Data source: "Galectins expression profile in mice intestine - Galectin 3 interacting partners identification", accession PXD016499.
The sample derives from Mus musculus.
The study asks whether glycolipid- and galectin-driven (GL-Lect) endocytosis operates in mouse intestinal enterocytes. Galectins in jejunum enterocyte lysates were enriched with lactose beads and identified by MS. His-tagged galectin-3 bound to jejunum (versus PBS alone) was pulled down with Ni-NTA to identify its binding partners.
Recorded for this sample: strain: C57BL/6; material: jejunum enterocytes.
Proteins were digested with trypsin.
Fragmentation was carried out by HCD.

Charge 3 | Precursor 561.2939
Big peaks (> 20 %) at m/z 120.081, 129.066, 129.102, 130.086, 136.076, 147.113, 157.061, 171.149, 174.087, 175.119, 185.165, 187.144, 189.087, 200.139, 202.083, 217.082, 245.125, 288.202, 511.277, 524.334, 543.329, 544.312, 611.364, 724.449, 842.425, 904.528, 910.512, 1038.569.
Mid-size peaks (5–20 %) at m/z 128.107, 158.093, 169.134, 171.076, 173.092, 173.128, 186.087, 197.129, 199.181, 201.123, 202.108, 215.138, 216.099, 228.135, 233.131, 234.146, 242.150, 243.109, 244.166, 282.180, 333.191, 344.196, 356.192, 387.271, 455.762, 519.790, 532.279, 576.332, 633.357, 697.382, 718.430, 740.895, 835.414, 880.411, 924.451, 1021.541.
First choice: NSSGANLQGELSHVIR
Posterior probability: 0.99
Calculated monoisotopic mass: 1680.8543 Da
Cleavages seen: 12 of 15
Protein match: Zinc finger ZZ-type and EF-hand domain-containing protein 1 (Zzef1, Q5SSH7)
Position in protein: 142-157
Measured neutral mass: 1680.860 Da
Order not fixed by the main ion series: N1-S2, G4-A5, G9-E10
Fragment matches:
  175.119 y1 +R
  288.202 y2 +I
  387.271 y3 +V
  524.334 y4 +H
  611.364 y5 +S
  724.449 y6 +L
  910.512 y8 +GE
  455.762 y8++
  1038.569 y9 +Q
  519.790 y9++
  576.332 y10++ +L
  633.357 y11++ +N
  697.382 y13++ +GA
  740.895 y14++ +S
  202.083 b2 +NS
  158.093 y1-NH3
  1021.541 y9-NH3
  511.277 y9-NH3++
  174.087 a2
  216.099 SGA internal
  243.109 GAN internal
  356.192 NLQ internal